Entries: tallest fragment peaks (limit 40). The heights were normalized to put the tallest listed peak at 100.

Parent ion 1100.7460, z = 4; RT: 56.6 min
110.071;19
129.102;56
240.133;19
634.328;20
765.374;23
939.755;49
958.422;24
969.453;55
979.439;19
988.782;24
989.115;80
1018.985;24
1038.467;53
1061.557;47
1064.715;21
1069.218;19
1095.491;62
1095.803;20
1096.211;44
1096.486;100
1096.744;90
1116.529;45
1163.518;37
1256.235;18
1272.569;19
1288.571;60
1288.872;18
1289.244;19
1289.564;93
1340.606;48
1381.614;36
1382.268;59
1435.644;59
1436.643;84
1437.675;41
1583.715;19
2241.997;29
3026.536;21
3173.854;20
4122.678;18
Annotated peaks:
imm H 110.07
b2-NH3 240.13
y6 634.33
y7 765.37
b25+++ 939.76
y9 969.45
b26+++ 988.78
b26+++ iso1 989.12
y10 1116.53
y12 1288.57
y12 iso1 1289.56
b24++ 1340.61
y37+++ 1381.61
y13 1435.64
y26++ 1436.64
Match: KQYDTYGEEGLKDGHQSSHGDIFSHFFGDFGFMFGGTPR picked at isotope +1, 0.90
Calculated monoisotopic mass: 4397.9501 Da | Protein match: DnaJ homolog subfamily B member 11 (DNAJB11, Q9UBS4) | Order taken from the database: K1-Q2, Y3-D13, G14-S24, G28-D29, G31-F32, F34-R39

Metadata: The sample material stems from Homo sapiens. Peptides were generated by digestion with trypsin. Dissociation method: HCD.